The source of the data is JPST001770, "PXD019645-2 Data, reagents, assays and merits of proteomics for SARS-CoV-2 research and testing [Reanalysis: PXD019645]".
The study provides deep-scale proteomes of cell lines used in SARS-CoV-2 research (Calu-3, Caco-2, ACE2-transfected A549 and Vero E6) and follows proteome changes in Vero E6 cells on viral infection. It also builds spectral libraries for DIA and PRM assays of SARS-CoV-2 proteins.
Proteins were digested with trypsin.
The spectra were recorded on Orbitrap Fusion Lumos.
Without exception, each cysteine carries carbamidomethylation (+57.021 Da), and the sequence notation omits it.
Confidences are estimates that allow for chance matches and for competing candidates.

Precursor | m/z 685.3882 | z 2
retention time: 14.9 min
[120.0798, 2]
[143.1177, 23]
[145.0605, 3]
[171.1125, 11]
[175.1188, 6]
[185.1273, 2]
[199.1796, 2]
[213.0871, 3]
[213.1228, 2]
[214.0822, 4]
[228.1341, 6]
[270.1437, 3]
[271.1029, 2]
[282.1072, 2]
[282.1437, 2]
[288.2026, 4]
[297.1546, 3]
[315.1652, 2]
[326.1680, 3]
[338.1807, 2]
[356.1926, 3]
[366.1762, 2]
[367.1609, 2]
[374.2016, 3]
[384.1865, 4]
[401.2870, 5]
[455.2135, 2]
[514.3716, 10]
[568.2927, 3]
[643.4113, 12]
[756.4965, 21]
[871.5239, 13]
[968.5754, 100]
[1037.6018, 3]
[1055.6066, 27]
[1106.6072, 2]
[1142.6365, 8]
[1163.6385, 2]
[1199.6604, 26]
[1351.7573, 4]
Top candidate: GLGSSPDLELLLR
Assignment confidence: 0.99
Modified residues: none
Precursor error: +0.4 ppm
Intensity explained: 88%
Bond coverage: 11 of 12
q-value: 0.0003
Observed mass: 1368.762 Da
Fragment ions:
- y1, 175.1188
- y2, 288.2026
- y3, 401.2870
- y4, 514.3716
- y5, 643.4113
- y6, 756.4965
- y7, 871.5239
- y8, 968.5754
- y9, 1055.6066
- y10, 1142.6365
- y11, 1199.6604
- b2, 171.1125
- b3, 228.1341
- b4, 315.1652
- y9-H2O, 1037.6018
- b4-H2O, 297.1546
- b5-H2O, 384.1865
- a2, 143.1177
- int(GS), 145.0605
- int(PD), 213.0871
- int(PDL), 326.1680
- int(PDLE), 455.2135
- int(PDLEL), 568.2927